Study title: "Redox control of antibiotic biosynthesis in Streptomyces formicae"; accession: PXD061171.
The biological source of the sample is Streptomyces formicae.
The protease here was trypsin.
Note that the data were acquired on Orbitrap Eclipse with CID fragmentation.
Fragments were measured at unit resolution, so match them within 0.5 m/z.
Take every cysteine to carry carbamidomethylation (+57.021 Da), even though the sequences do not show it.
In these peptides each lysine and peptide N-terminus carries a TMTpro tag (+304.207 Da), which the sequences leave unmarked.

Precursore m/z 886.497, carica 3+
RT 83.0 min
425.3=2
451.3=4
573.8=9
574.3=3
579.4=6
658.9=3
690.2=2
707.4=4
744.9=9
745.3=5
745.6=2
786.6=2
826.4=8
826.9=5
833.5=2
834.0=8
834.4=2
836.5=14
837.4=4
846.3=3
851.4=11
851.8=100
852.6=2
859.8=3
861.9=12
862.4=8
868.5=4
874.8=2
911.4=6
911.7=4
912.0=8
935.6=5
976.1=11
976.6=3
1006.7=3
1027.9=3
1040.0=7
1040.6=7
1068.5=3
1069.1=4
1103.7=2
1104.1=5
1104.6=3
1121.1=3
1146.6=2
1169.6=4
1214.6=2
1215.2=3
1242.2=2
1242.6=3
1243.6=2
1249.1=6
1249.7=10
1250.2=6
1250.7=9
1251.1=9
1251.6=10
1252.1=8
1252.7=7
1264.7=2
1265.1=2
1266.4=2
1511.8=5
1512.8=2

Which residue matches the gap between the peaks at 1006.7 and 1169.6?
The residue matching the gap of 162.9 is tyrosine (Y), residue mass 163.1.

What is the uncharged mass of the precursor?
With 1.00728 as the proton mass, (m/z − 1.00728) × 3 = 2656.469 Da.

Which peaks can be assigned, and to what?
451.3 y1+, 573.8 b4++, 579.4 y3+, 658.9 b6++, 707.4 y4+, 744.9 b8++, 826.4 b9++, 836.5 y5+, 837.4 y5+ M+1, 861.9 b10++, 911.7 b11++, 935.6 y6+, 976.1 b12++, 1006.7 y7+, 1040.0 b13++, 1068.5 b14++, 1104.1 b15++, 1146.6 b4+, 1169.6 y8+, 1511.8 y12+, 1512.8 y12+ M+1

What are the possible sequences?
KFFDGLGDYAVEQGAK, 0.99

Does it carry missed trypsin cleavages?
No cut occurred after K1, so the count is 1.

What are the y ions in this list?
y1, y3, y4, y5, y6, y7, y8 and y12.

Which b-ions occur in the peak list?
b4, b6, b8, b9, b10, b11, b12, b13, b14 and b15.